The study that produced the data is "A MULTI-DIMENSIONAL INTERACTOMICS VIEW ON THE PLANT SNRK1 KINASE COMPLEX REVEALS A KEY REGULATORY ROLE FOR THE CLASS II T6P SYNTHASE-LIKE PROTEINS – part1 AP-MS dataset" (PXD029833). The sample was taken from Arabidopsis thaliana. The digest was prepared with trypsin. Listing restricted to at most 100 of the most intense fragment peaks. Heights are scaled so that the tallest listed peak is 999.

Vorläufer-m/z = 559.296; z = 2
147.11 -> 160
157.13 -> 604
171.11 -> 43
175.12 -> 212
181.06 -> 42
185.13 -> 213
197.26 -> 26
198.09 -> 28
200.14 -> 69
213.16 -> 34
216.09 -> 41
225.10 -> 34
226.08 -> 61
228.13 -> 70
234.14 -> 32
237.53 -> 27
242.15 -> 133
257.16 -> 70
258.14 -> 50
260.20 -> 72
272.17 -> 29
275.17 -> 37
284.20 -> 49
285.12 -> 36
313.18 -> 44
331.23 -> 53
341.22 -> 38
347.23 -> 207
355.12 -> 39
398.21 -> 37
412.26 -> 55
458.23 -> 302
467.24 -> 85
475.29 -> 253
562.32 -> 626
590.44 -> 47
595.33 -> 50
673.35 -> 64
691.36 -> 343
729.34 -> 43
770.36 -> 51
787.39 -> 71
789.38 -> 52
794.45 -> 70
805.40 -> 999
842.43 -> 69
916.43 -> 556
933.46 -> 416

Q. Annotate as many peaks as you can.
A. [(147.11, "y1"), (260.20, "y2"), (347.23, "y3"), (475.29, "y5"), (562.32, "y6"), (691.36, "y7"), (805.40, "y8"), (933.46, "y9"), (467.24, "y9++"), (185.13, "b2"), (313.18, "b3"), (673.35, "y7-H2O"), (787.39, "y8-H2O"), (916.43, "y9-NH3"), (458.23, "y9-H2O++"), (157.13, "a2"), (242.15, "int LQ")]

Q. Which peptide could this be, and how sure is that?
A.
- ALQNESGASIK [secure]